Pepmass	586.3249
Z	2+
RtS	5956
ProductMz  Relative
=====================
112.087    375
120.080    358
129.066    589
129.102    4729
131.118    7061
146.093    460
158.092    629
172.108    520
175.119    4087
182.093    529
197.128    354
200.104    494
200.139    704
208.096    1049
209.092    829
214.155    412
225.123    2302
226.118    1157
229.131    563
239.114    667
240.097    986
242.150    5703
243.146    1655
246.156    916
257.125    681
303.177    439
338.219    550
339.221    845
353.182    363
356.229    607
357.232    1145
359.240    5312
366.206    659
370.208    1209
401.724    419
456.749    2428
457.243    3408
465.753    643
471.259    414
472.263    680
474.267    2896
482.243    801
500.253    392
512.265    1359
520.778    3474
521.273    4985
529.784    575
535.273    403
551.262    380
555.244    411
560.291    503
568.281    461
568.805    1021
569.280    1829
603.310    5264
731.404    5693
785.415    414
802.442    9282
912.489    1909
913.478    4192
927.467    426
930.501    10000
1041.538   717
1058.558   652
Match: LQQAKEDLAR
Confidence: 99%
Alternative assignments: nothing close
Modified residues: none
Molecular formula: C49H86N16O17
Matched intensity: 71%
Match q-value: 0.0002
Measured neutral mass: 1170.635 Da
Peptide ends: one end was not made by the enzyme
Fragment annotation:
ion	m/z
Imm-R-NH3	112.087
y1-NH3	158.092
int. QA-CO	172.108
y1	175.119
int. QA	200.104
int. AK	200.139
a2	214.155
b2-NH3	225.123
y2-NH3	229.131
b2	242.150
y2	246.156
int. QQ	257.125
b3-NH3	353.182
y3	359.240
y6²⁺	366.206
b3	370.208
y7²⁺	401.724
y8-H2O²⁺	456.749
y4-NH3	457.243
y8²⁺	465.753
y4	474.267
y9-H2O²⁺	520.778
y9-NH3²⁺	521.273
y9²⁺	529.784
y5	603.310
y6	731.404
y7-NH3	785.415
y7	802.442
y8-H2O	912.489
y8-NH3	913.478
y8	930.501
y9-NH3	1041.538
y9	1058.558

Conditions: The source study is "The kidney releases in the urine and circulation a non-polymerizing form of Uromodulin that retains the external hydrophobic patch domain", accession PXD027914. This one is from Homo sapiens. The sample: material: urine; method: Orbitrap Exploris 480, FAIMS 3 compensation voltages, 180 min gradient. Proteolysis: trypsin. Method used for fragmentation: HCD.